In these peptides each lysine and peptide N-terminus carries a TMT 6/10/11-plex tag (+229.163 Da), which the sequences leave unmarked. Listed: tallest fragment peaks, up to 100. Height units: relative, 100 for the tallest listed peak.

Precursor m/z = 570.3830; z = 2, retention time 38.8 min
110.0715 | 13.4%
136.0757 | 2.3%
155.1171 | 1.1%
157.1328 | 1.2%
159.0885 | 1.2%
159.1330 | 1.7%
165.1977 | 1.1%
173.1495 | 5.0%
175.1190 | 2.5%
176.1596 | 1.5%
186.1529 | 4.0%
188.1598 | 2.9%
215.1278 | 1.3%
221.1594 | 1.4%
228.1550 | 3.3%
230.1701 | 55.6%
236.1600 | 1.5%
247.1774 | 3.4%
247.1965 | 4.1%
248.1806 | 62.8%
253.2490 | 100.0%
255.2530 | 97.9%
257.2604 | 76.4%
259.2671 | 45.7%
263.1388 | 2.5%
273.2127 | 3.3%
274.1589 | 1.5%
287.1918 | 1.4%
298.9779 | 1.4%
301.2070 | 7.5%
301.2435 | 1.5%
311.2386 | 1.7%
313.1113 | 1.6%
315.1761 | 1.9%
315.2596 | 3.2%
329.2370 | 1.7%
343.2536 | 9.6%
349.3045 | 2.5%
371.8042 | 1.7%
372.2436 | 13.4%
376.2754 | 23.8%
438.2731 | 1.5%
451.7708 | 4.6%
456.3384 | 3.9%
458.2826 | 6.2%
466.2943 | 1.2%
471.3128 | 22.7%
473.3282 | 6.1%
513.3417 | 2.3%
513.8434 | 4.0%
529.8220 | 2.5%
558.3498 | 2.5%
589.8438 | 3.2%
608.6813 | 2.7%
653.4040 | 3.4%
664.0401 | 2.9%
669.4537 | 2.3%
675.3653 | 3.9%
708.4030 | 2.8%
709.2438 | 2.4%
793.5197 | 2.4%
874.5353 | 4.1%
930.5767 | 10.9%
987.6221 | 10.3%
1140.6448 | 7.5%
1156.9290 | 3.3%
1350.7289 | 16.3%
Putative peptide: AAVVPPK
Probability correct: 90%
Other candidates: none
Modified residues: only the fixed ones; Elemental formula: C48[13C]8H96N10[15N]2O12; Calculated mass: 1138.7480 Da; Mass error: +3.0 ppm; Intensity explained: 19%; Backbone bonds with an ion: 5 of 6; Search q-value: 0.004; Protein: Uncharacterized protein (KIW84_040820, A0A9D5ANJ3); Position in protein: 178-184; Taxon: Pisum sativum; Residues whose order the peaks leave open: V4-P5
Annotated peaks:
230.1701	intact tag
273.2127	a1
301.2070	b1
372.2436	b2
376.2754	y1
471.3128	b3
473.3282	y2
669.4537	y4

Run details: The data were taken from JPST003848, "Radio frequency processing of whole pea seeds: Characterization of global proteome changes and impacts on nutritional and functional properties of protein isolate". Organism: Lathyrus oleraceus subsp. oleraceus. Recorded for this sample: material: seed protein isolate. Protein digestion was performed with trypsin. Acquisition instrument: Q Exactive.